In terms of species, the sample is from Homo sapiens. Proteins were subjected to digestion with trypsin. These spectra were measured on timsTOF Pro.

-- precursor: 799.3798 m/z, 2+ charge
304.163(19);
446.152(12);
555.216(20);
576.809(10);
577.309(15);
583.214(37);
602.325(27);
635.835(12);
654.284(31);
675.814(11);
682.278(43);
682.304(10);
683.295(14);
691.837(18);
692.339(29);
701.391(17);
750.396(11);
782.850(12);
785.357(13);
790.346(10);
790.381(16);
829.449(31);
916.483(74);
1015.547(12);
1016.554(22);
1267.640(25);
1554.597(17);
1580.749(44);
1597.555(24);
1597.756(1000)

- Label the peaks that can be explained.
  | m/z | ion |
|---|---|
| 304.163 | y2 |
| 446.152 | b4 |
| 555.216 | a5 |
| 576.809 | y10^2 |
| 583.214 | b5 |
| 602.325 | y5 |
| 654.284 | a6 |
| 682.278 | b6 |
| 691.837 | y12^2 |
| 692.339 | y12^2 iso1 |
| 701.391 | y6 |
| 790.381 | prec-H2O^2 |
| 829.449 | y7 |
| 916.483 | y8 |
| 1015.547 | y9 |
| 1267.640 | y11 |
| 1597.756 | prec |

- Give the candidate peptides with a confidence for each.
  TNDDHVSQVQAVER, 99%

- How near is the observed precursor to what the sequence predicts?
  The deviation from the calculated m/z of 799.3819 is -2.6 ppm.

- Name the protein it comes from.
  IQ motif and SEC7 domain-containing protein 2 (IQSEC2, Q5JU85), residues 943 to 956.

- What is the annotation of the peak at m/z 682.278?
  The ion b6 gives the peak at m/z 682.278; it corresponds to the first 6 residues (TNDDHV), charge 1+.